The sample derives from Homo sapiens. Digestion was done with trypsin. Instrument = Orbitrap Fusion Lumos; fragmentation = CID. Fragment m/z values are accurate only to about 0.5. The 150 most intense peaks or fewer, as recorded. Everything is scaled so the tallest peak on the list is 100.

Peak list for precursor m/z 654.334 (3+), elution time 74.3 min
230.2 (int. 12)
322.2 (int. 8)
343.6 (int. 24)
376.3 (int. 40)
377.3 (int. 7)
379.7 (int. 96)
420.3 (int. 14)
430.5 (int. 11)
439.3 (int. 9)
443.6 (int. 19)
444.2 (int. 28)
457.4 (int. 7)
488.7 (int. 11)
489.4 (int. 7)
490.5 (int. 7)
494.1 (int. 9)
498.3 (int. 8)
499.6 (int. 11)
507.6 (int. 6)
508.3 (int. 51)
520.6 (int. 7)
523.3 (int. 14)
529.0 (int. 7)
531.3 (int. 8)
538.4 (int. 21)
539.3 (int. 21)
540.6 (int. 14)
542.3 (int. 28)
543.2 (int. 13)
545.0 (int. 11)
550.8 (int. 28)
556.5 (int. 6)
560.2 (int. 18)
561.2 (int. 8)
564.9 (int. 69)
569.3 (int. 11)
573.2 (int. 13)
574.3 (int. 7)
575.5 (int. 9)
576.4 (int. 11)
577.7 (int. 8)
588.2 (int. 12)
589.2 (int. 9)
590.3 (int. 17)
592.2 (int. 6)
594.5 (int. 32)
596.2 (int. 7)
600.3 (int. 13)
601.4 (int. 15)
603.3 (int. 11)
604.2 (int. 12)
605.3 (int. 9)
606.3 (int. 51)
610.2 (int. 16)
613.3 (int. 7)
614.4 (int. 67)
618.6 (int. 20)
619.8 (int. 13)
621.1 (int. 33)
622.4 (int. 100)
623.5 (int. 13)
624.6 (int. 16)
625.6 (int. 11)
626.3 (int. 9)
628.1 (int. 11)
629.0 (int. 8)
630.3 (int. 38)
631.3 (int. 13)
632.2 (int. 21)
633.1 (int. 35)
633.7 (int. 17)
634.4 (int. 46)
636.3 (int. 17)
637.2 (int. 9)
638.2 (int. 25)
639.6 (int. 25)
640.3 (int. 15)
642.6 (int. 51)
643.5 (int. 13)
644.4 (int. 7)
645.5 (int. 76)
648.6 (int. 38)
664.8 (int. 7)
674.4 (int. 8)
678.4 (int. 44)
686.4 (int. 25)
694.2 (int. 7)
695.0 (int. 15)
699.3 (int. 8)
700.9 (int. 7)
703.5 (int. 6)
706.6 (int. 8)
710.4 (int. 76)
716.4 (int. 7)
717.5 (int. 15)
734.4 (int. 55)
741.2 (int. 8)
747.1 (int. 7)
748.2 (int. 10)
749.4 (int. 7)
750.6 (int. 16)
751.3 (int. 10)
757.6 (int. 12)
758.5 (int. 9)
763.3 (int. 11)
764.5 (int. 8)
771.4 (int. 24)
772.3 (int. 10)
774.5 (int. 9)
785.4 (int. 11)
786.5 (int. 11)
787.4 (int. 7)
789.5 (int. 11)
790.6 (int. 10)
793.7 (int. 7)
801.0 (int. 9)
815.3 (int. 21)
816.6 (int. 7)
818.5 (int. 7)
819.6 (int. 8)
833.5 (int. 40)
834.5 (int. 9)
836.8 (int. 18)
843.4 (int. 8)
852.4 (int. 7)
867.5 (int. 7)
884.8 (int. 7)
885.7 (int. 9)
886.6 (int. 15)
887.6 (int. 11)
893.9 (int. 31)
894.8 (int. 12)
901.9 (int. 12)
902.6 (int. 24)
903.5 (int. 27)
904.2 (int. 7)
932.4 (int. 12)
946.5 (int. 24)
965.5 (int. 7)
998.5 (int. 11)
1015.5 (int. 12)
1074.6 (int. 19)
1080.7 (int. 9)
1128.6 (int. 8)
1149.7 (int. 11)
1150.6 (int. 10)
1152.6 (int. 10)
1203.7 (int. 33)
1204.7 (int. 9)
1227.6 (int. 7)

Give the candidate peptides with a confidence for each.
1. (tmt)-REQDEQLVQWMNR 99%

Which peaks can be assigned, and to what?
420.3 -> y3; 606.3 -> y4; 734.4 -> y5; 833.5 -> y6; 946.5 -> y7; 1074.6 -> y8; 1203.7 -> y9; 379.7 -> b4++; 1015.5 -> b6; 508.3 -> b6++; 1128.6 -> b7; 564.9 -> b7++; 1227.6 -> b8; 614.4 -> b8++; 678.4 -> b9++; 771.4 -> b10++; 893.9 -> b12++; 716.4 -> y5-H2O; 498.3 -> b2-NH3; 648.6 -> prec-H2O+++; 834.5 -> y6 M+1; 1204.7 -> y9 M+1

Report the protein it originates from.
E3 ubiquitin-protein ligase HERC2 (HERC2, O95714), residues 3927 to 3939.